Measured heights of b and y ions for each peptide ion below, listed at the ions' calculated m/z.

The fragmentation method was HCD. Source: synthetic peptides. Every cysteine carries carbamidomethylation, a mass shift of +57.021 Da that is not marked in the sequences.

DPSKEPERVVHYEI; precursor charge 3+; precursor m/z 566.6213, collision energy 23
[213.09, 11] (b2)
[261.14, 14] (y2)
[300.12, 7] (b3)
[424.21, 21] (y3)
[428.21, 7] (b4)
[458.26, 5] (y7++)
[470.23, 3] (b8++)
[519.76, 3] (b9++)
[569.30, 15] (b10++)
[571.30, 37] (y9++)
[635.82, 17] (y10++)
[637.83, 100] (b11++)
[699.87, 19] (y11++)
[719.36, 60] (b12++)
[743.39, 38] (y12++)
[783.88, 34] (b13++)

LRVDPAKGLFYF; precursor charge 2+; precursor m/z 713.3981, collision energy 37
[166.09, 5] (y1)
[270.19, 6] (b2)
[326.69, 1] (b6++)
[329.15, 15] (y2)
[369.26, 2] (b3)
[390.74, 2] (b7++)
[419.25, 16] (b8++)
[475.79, 7] (b9++)
[476.22, 1] (y3)
[484.29, 100] (b4)
[549.33, 2] (b10++)
[581.34, 4] (b5)
[630.86, 1] (b11++)
[652.38, 25] (b6)
[774.42, 1] (y6)
[780.47, 12] (b7)
[837.49, 8] (b8)
[942.51, 1] (y8)
[950.58, 5] (b9)
[1097.65, 3] (b10)
[1260.71, 1] (b11)

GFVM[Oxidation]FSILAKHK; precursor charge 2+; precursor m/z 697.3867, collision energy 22
[147.11, 52] (y1)
[205.10, 20] (b2)
[284.17, 96] (y2)
[304.17, 47] (b3)
[412.27, 23] (y3)
[451.20, 36] (b4)
[483.30, 36] (y4)
[545.81, 47] (y9++)
[595.34, 100] (y10++)
[596.39, 33] (y5)
[598.27, 23] (b5)
[709.47, 21] (y6)
[796.50, 47] (y7)
[798.39, 22] (b7)
[943.57, 66] (y8)
[982.51, 34] (b9)
[1090.61, 46] (y9)

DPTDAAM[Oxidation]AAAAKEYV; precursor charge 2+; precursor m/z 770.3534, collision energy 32
[118.09, 20] (y1)
[213.09, 59] (b2)
[281.15, 66] (y2)
[314.13, 98] (b3)
[410.19, 12] (y3)
[429.16, 100] (b4)
[500.20, 98] (b5)
[538.29, 79] (y4)
[571.24, 75] (b6)
[609.32, 49] (y5)
[630.28, 22] (b13++)
[680.36, 36] (y6)
[711.81, 7] (b14++)
[712.84, 6] (y14++)
[718.27, 34] (b7)
[751.40, 35] (y7)
[789.31, 39] (b8)
[822.44, 31] (y8)
[860.35, 38] (b9)
[931.38, 29] (b10)
[969.47, 34] (y9)
[1002.42, 26] (b11)
[1040.51, 40] (y10)
[1111.55, 20] (y11)
[1226.57, 21] (y12)
[1259.56, 17] (b13)
[1327.62, 13] (y13)

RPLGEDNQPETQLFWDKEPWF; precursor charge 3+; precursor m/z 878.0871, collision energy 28
[166.09, 28] (y1)
[254.16, 14] (b2)
[352.17, 20] (y2)
[367.25, 6] (b3)
[391.69, 9] (b7++)
[424.27, 2] (b4)
[449.22, 64] (y3)
[455.72, 22] (b8++)
[504.25, 5] (b9++)
[553.31, 8] (b5)
[568.77, 13] (b10++)
[578.26, 8] (y4)
[619.29, 21] (b11++)
[668.34, 16] (b6)
[683.32, 23] (b12++)
[739.87, 28] (b13++)
[782.38, 19] (b7)
[813.39, 11] (y12++)
[813.40, 11] (b14++)
[821.38, 21] (y6)
[861.91, 2] (y13++)
[906.44, 6] (b15++)
[910.44, 100] (b8)
[963.95, 2] (b16++)
[1007.46, 24] (y7)
[1028.00, 2] (b17++)
[1092.52, 55] (b18++)
[1136.53, 21] (b10)
[1141.05, 9] (b19++)
[1154.53, 18] (y8)
[1234.09, 3] (b20++)
[1237.58, 9] (b11)
[1238.58, 5] (y20++)
[1267.61, 6] (y9)
[1365.64, 13] (b12)
[1478.72, 13] (b13)
[1496.72, 2] (y11)
[1625.76, 7] (y12)
[1625.79, 7] (b14)
[1811.87, 2] (b15)

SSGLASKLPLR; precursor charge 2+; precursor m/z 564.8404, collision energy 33
[175.07, 11] (b2)
[175.12, 23] (y1)
[232.09, 40] (b3)
[288.20, 1] (y2)
[313.72, 2] (y5++)
[345.18, 19] (b4)
[357.24, 6] (y6++)
[385.26, 52] (y3)
[392.76, 23] (y7++)
[416.21, 10] (b5)
[449.30, 16] (y8++)
[477.81, 45] (y9++)
[498.34, 45] (y4)
[503.25, 4] (b6)
[521.32, 25] (y10++)
[626.43, 31] (y5)
[631.34, 3] (b7)
[713.47, 89] (y6)
[744.43, 11] (b8)
[784.50, 100] (y7)
[897.59, 6] (y8)
[954.61, 19] (y9)
[1041.64, 1] (y10)

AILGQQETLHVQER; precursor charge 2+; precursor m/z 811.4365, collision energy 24
[175.12, 12] (y1)
[185.13, 16] (b2)
[298.21, 8] (b3)
[304.16, 8] (y2)
[355.23, 3] (b4)
[432.22, 31] (y3)
[483.29, 8] (b5)
[531.29, 21] (y4)
[611.35, 6] (b6)
[634.32, 9] (y10++)
[662.83, 39] (y11++)
[668.35, 31] (y5)
[719.38, 100] (y12++)
[775.92, 4] (y13++)
[781.43, 16] (y6)
[841.44, 7] (b8)
[882.48, 23] (y7)
[954.53, 6] (b9)
[1011.52, 22] (y8)
[1091.58, 12] (b10)
[1139.58, 27] (y9)
[1190.65, 12] (b11)
[1267.64, 5] (y10)
[1318.71, 4] (b12)
[1324.66, 22] (y11)
[1437.74, 7] (y12)
[1447.75, 3] (b13)

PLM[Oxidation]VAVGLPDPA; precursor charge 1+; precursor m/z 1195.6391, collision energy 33
[187.11, 24] (y2)
[211.14, 10] (b2)
[302.13, 3] (y3)
[358.18, 98] (b3)
[399.19, 28] (y4)
[457.25, 64] (b4)
[512.27, 7] (y5)
[528.29, 100] (b5)
[569.29, 2] (y6)
[627.35, 41] (b6)
[668.36, 4] (y7)
[684.37, 53] (b7)
[739.40, 2] (y8)
[797.46, 22] (b8)
[894.51, 1] (b9)
[1009.54, 1] (b10)